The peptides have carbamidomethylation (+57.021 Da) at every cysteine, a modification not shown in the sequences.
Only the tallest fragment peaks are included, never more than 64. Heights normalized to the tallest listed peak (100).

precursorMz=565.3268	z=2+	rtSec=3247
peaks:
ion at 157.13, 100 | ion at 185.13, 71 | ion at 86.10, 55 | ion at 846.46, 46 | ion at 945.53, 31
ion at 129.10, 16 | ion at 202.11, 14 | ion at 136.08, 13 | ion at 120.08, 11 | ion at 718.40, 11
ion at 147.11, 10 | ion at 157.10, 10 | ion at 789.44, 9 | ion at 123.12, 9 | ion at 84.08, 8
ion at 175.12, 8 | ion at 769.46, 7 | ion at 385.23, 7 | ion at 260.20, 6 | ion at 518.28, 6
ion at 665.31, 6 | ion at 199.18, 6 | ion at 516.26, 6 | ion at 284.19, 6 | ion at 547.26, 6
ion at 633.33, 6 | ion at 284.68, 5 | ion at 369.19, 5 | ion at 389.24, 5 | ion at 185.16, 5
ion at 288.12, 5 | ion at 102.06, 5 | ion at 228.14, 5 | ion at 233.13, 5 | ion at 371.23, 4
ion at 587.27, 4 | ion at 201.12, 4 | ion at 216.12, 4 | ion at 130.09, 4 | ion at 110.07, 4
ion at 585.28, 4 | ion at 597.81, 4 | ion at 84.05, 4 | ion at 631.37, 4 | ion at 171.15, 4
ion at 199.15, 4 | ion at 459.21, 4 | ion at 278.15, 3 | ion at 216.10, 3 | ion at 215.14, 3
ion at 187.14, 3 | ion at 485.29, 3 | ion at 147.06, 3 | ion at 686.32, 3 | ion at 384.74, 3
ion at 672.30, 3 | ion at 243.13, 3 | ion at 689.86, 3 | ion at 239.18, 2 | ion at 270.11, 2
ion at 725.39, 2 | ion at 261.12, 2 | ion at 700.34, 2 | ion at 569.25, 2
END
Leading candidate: AIVGASLEEIK
Est. probability: 99%
Modified residues: none
Formula: C50H88N12O17
Explained intensity: 69%
Backbone bonds with an ion: 9 of 10
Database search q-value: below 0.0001
Protein: Large ribosomal subunit protein eL24-related N-terminal domain-containing protein (Esi_0136_0063, D7FJT2)
Position in protein: 83-93
Protein's organism: Ectocarpus siliculosus
Precursor neutral mass: 1128.639 Da
Order not shown by the fragments: A1-I2
Fragment ions: 84.05 imm E-H2O, 84.08 imm K-NH3, 86.10 imm L/I, 102.06 imm E, 129.10 y1-H2O, 130.09 y1-NH3, 147.11 y1, 157.10 VG internal, 157.13 a2, 185.13 b2, 201.12 SL internal, 215.14 LE-CO internal, 216.10 GAS internal, 228.14 VGA internal, 243.13 LE internal, 260.20 y2, 371.23 y3-H2O, 389.24 y3, 459.21 SLEE internal, 518.28 y4, 631.37 y5, 718.40 y6, 789.44 y7, 846.46 y8, 945.53 y9

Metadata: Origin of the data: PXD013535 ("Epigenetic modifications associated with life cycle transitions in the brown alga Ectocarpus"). The sample originates from Ectocarpus siliculosus. Conditions of this sample: strain: Ec32; material: histones from isolated nuclei; extract: acid-extracted histones, SDS-PAGE gel band, protease digest. The digesting enzyme was trypsin. Spectra were acquired by HCD fragmentation; the instrument was Q Exactive HF-X.